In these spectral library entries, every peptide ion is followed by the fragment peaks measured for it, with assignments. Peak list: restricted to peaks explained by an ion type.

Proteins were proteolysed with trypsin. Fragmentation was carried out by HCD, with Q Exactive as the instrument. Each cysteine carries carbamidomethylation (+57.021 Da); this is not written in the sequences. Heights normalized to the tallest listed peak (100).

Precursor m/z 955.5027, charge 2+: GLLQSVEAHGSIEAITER
1112.5658: 100 "y10"; 975.5077: 90 "y9"; 1312.6445: 80 "y12"; 1062.5006: 77 "b11-NH3"; 175.1183: 70 "y1"
946.4816: 58 "parent-H2O++"; 1183.6027: 58 "y11"; 935.4981: 36 "b9"; 831.4570: 35 "y7"; 718.3739: 35 "y6"
1498.7406: 35 "y14"; 870.9499: 32 "y16++ isotope"; 813.9021: 28 "y15++"; 805.3926: 28 "y15-NH3++"; 749.8757: 28 "y14++"
870.4523: 27 "y16++"; 1175.5969: 25 "b12-NH3"; 242.1491: 25 "internal-LQ"; 589.3300: 25 "y5"; 1411.7103: 24 "y13"
405.2151: 23 "y3"; 143.1172: 23 "a2"; 243.1318: 22 "internal-IE"; 918.4843: 22 "y8"; 171.1119: 20 "b2"
284.1952: 20 "b3"; 215.1380: 19 "internal-IT"; 201.1219: 18 "internal-SI"; 1505.7902: 15 "b15"; 992.5273: 15 "b10"
798.4401: 14 "b8"; 706.3646: 14 "y13++"; 1303.6667: 14 "b13-H2O"; 907.4966: 13 "a9"; 185.1281: 13 "internal-AI"
1321.6636: 13 "b13"; 1626.8004: 12 "y15"
Probability: 0.99

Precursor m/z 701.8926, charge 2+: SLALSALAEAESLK
272.1592: 100 "b3"; 1018.5359: 81 "y10"; 201.1225: 76 "b2"; 173.1277: 57 "a2"; 747.3841: 50 "y7"
931.5049: 38 "y9"; 860.4675: 38 "y8"; 1131.6205: 25 "y11"; 1202.6556: 24 "y12"; 676.3475: 21 "y6"
547.3062: 15 "y5"; 347.2274: 13 "y3"; 525.3018: 11 "b6-H2O"; 385.2440: 11 "b4"; 157.1330: 11 "internal-LA-CO"
185.1277: 10 "internal-LA"; 254.1487: 9 "b3-H2O"; 476.2695: 8 "y4"; 543.3148: 7 "b6"; 357.2480: 7 "a4"
147.1122: 7 "y1"; 343.1957: 6 "internal-ALSA"; 367.2323: 4 "b4-H2O"; 1000.5283: 4 "y10-H2O"; 638.3880: 3 "b7-H2O"
129.1018: 3 "y1-H2O"; 314.1714: 3 "internal-LAE"; 260.1970: 3 "y2"; 130.0857: 3 "y1-NH3"; 658.3358: 2 "y6-H2O"
592.8264: 2 "y12-H2O++"; 557.3090: 2 "y11-H2O++"; 458.2592: 2 "y4-H2O"; 709.4205: 2 "b8-H2O"; 1184.6454: 2 "y12-H2O"
515.3181: 1 "a6"; 692.8865: 1 "parent-H2O++"; 729.3690: 1 "y7-H2O"
Probability: 0.99

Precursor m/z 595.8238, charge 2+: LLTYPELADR
700.3586: 100 "y6"; 86.0968: 73 "imm. L/I"; 964.4683: 66 "y8"; 199.1797: 61 "a2"; 227.1744: 37 "b2"
350.6833: 33 "y6++"; 175.1183: 27 "y1"; 863.4216: 25 "y7"; 310.2111: 24 "b3-H2O"; 328.2221: 20 "b3"
237.1222: 20 "internal-TY-CO"; 603.3095: 20 "y5"; 136.0754: 11 "imm. Y"; 474.2669: 9 "y4"; 432.2138: 8 "y7++"
473.2738: 6 "b4-H2O"; 84.0449: 6 "imm. E-H2O"; 265.1172: 5 "internal-TY"; 215.1381: 4 "internal-LT"; 530.2798: 4 "y9-H2O++"
185.1276: 2 "internal-LA"; 378.2011: 2 "internal-LTY"; 157.1324: 2 "internal-LA-CO"; 102.0552: 2 "imm. E"; 587.3041: 2 "parent-NH3++"
Probability: 0.99

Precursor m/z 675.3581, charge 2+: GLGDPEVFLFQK
143.1173: 100 "a2"; 1007.5508: 70 "y8"; 171.1120: 64 "b2"; 504.2793: 45 "y8++"; 682.3889: 23 "y5"
228.1331: 20 "b3"; 343.1602: 19 "b4"; 1179.6007: 19 "y10"; 120.0806: 18 "imm. F"; 422.2394: 17 "y3"
781.4587: 15 "y6"; 227.1015: 12 "internal-PE"; 326.1696: 11 "internal-PEV"; 910.4966: 11 "y7"; 535.3232: 10 "y4"
147.1122: 8 "y1"; 258.1438: 6 "y2-NH3"; 275.1698: 6 "y2"; 199.1071: 6 "internal-PE-CO"; 733.3901: 6 "internal-PEVFLF"
586.3200: 6 "internal-PEVFL"; 286.1384: 5 "internal-LGD"; 129.1020: 5 "y1-H2O"; 666.3434: 4 "parent-H2O++"; 473.2375: 4 "internal-PEVF"
668.3185: 4 "b7"; 276.1328: 4 "internal-FQ"; 233.1634: 4 "internal-FL-CO"; 257.1584: 4 "y2-H2O"; 261.1579: 3 "internal-FL"
440.2102: 3 "b5"; 315.1646: 3 "a4"; 130.0858: 3 "y1-NH3"; 495.2717: 3 "y8-H2O++"; 173.0550: 2 "internal-GD"
101.0710: 1 "imm. Q"; 561.7869: 1 "y9++"; 360.2263: 1 "internal-VFL"; 325.1482: 1 "b4-H2O"; 569.2493: 1 "b6"
Probability: 0.99

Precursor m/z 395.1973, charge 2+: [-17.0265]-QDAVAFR
393.2226: 100 "y3"; 72.0813: 86 "imm. V"; 175.1182: 32 "y1"; 322.1859: 24 "y2"; 492.2912: 16 "y4"
369.1750: 15 "a4"; 143.1173: 14 "internal-AV-CO"; 84.0447: 9 "a1"; 298.1013: 8 "b3"; 475.2603: 8 "y4-NH3"
120.0804: 7 "imm. F"; 101.0711: 6 "imm. Q"; 171.1124: 6 "internal-AV"; 397.1699: 6 "b4"; 563.3268: 5 "y5"
158.0915: 4 "y1-NH3"; 376.1960: 3 "y3-NH3"; 227.0650: 3 "b2"; 191.1171: 3 "internal-AF-CO"; 246.6490: 3 "y4++"
112.0869: 2 "imm. R-NH3"; 199.0706: 2 "a2"; 88.0396: 2 "imm. D"; 219.1123: 1 "internal-AF"; 270.1070: 1 "a3"
305.1587: 1 "y2-NH3"
Probability: 0.99

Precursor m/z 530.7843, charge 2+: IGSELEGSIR
86.0968: 100 "imm. L/I"; 947.4732: 57 "y9"; 561.2970: 40 "y5"; 674.3793: 38 "y6"; 432.2548: 26 "y4"
890.4523: 25 "y8"; 668.3207: 24 "b7-H2O"; 171.1121: 22 "b2"; 803.4211: 13 "y7"; 217.0811: 10 "internal-SE"
387.1850: 9 "b4"; 145.0604: 8 "internal-GS"; 369.1732: 8 "b4-H2O"; 175.1189: 7 "y1"; 117.0657: 6 "internal-GS-CO"
143.1175: 6 "a2"; 258.1432: 6 "b3"; 189.0858: 6 "internal-SE-CO"; 436.7264: 5 "y8-H2O++"; 465.2342: 4 "y9-H2O++"
240.1339: 4 "b3-H2O"; 929.4611: 4 "y9-H2O"; 359.1898: 4 "a4"; 312.1539: 2 "internal-SEL-H2O"; 199.0707: 2 "internal-SE-H2O"
127.0496: 2 "internal-GS-H2O"; 288.2021: 2 "y2"; 543.2856: 2 "y5-H2O"; 375.2330: 2 "y3"; 785.4139: 1 "y7-H2O"
337.6938: 1 "y6++"; 500.2726: 1 "b5"; 330.1669: 1 "internal-SEL"; 243.1324: 1 "internal-EL"
Probability: 0.99